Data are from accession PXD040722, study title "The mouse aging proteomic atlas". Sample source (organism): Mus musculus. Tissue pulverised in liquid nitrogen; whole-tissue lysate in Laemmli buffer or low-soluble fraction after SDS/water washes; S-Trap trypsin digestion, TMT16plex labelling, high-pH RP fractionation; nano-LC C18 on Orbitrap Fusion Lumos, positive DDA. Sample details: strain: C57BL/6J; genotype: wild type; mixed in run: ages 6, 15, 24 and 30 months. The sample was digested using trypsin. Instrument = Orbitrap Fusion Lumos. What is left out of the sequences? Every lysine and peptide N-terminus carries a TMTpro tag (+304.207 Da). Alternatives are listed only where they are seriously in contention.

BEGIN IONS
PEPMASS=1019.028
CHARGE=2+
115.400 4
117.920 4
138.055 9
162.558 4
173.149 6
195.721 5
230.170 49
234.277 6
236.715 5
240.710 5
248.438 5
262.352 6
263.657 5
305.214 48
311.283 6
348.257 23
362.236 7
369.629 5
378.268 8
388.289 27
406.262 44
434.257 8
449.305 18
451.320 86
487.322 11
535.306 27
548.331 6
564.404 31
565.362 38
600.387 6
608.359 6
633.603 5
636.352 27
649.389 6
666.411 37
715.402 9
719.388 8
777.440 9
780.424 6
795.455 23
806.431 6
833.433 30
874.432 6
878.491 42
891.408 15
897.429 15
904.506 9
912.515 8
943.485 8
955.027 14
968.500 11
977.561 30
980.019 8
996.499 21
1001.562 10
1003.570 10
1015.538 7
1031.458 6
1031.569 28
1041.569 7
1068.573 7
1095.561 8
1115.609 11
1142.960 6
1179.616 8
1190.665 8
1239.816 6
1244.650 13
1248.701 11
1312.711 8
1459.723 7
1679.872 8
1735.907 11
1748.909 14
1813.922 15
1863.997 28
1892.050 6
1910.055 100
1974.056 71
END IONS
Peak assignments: 305.214 whole tag, 378.268 a1, 406.262 b1, 451.320 y1, 535.306 b2, 548.331 y2-NH3, 565.362 y2, 608.359 a3, 636.352 b3, 649.389 y3-NH3, 666.411 y3, 719.388 b4-CH4SO, 777.440 y4-H2O, 795.455 y4, 833.433 b5-CH4SO, 878.491 y5-CH4SO, 897.429 b5, 968.500 a6, 977.561 y6-CH4SO, 996.499 b6, 1031.569 b7-CH4SO, 1095.561 b7, 1190.665 y8-CH4SO
Top hit: TETM[Oxidation]NVVM[Oxidation]ETNK
Assignment confidence: near certain, 99%
Modifications: oxidation on M4 and oxidation on M8
Calculated mass: 2036.0415 Da
Share of listed intensity explained: 44%
Backbone bonds with an ion: 10 of 11
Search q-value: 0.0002
Protein: Nucleoprotein TPR (Tpr, F6ZDS4)
Protein positions: 1340-1351
Species: Mus musculus
Residues the ladder does not order: M4-N5